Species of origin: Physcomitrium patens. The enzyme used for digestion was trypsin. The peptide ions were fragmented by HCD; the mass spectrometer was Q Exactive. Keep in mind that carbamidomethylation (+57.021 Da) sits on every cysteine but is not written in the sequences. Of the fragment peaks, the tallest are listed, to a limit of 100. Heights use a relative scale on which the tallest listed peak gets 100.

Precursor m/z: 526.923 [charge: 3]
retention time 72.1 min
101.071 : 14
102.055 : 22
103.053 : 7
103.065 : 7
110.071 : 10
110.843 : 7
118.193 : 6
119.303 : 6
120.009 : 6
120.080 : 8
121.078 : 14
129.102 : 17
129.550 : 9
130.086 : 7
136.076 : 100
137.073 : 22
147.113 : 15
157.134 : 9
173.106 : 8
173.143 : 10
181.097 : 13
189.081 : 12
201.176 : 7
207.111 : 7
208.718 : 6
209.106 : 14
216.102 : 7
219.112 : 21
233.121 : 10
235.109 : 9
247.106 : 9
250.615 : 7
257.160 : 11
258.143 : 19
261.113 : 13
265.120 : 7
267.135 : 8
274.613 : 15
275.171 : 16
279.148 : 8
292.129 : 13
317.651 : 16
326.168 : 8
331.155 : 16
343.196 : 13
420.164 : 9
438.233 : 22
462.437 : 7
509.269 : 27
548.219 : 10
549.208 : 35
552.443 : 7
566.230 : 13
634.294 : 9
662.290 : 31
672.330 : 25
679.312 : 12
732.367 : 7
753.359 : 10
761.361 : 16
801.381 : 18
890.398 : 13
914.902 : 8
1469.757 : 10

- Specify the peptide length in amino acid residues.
  13 residues in total.

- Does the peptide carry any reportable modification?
  None.

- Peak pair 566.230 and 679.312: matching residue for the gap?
  The gap comes to 113.082. The residue that fits is leucine or isoleucine (L/I), residue mass 113.084.

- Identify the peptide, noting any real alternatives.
  QGNHEIVEYAYQK, 0.99

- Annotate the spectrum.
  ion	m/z
y1	147.113
y2	275.171
y3	438.233
y4	509.269
y5	672.330
y6	801.381
b5	566.230
b6	679.312
y1-H2O	129.102
y1-NH3	130.086
y2-H2O	257.160
y2-NH3	258.143
b4-NH3	420.164
b5-H2O	548.219
b5-NH3	549.208
b5-H2O²⁺	274.613
b6-NH3	662.290
b6-H2O²⁺	331.155
b7-NH3	761.361
b8-NH3	890.398
a1	101.071
internal-YA-CO	207.111
internal-YA	235.109
internal-YQ	292.129
immonium E	102.055
immonium H	110.071
immonium Y	136.076

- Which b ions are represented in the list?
  b5 and b6.